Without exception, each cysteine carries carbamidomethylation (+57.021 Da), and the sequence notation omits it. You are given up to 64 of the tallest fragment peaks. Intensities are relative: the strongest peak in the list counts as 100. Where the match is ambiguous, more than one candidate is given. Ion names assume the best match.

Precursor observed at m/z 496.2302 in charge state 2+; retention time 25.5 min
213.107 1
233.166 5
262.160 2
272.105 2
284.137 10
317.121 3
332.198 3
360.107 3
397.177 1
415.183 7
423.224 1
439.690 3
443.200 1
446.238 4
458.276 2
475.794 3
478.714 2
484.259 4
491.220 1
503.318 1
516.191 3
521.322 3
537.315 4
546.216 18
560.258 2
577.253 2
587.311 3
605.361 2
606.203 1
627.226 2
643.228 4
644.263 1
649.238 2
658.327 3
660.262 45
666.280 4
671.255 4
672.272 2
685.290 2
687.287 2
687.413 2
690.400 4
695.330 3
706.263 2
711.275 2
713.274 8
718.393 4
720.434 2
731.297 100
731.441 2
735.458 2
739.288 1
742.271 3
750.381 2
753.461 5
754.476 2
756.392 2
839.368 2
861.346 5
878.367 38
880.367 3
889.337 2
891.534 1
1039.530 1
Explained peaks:
y3 +AGH: 284.14
y4 +M: 415.18
y5 +M: 546.22
y6 +N: 660.26
y7 +A: 731.30
y8 +F: 878.37
y8^2: 439.69
b3 +LFA: 332.20
b4 +N: 446.24
y6-17: 643.23
y8-17: 861.35
b5-17: 560.26
a2: 233.17
Sequences that fit:
1. LFANMMAGH [very strong]
Calculated mass: 990.4415 Da
Intensity explained: 66%
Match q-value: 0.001
From protein: ATP synthase subunit a (atp6, A0A222AK73)
Position in protein: 167-175
Precursor neutral mass: 990.446 Da
Specificity: one end was not made by the enzyme
Order taken from the database: A7-H9

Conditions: Sample species: Phytophthora nicotianae. Sample conditions: material: zoospore flagella membrane fraction; time: zoospore stage; medium: V8 liquid medium, then 2% water agar for 7 days, zoospores released in water; extract: membrane-enriched (Mem-PER), SDS-PAGE gel band in-gel tryptic digest. Cleaved with trypsin. Acquired on timsTOF Pro.